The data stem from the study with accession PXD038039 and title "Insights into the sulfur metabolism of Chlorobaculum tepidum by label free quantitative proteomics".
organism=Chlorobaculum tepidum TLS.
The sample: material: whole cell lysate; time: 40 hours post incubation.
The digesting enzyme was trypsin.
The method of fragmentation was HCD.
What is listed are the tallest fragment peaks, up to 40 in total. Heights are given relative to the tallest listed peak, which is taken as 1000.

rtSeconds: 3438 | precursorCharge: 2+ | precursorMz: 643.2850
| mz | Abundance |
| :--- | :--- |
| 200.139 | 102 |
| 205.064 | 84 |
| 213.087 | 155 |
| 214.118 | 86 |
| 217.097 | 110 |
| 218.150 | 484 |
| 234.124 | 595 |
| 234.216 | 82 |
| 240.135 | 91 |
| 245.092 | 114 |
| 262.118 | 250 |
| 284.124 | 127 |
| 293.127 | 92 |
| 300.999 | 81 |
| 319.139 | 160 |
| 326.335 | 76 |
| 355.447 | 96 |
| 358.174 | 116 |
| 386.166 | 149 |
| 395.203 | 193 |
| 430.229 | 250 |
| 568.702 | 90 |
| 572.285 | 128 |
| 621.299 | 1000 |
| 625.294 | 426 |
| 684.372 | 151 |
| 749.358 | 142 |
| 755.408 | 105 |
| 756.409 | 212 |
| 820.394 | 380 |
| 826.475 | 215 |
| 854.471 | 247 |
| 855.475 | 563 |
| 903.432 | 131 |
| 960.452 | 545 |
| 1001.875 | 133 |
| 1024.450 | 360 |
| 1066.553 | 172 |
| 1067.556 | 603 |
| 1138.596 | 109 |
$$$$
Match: NFGM[Oxidation]AQPEGYR - 99%
Explained intensity: 43% | Bonds covered: 6 of 10 | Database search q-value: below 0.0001 | Taxon: Chlorobaculum tepidum | Measured neutral mass: 1284.555 Da
Fragment assignments: 621.299 (y_5), 234.124 (a_2), 960.452 (y_9-CH4SO), 820.394 (y_7), 1024.450 (y_9), 262.118 (b_2), 395.203 (y_3), 319.139 (b_3), 749.358 (y_6), 903.432 (y_8-CH4SO), 284.124 (PEG internal), 245.092 (b_2-NH3)
Looks chimeric with: VVVRDDAVPDAK (2+, m/z 642.35): 218.150 (y_2), 430.229 (y_4), 755.408 (b_7), 854.471 (b_8), 1066.553 (b_10)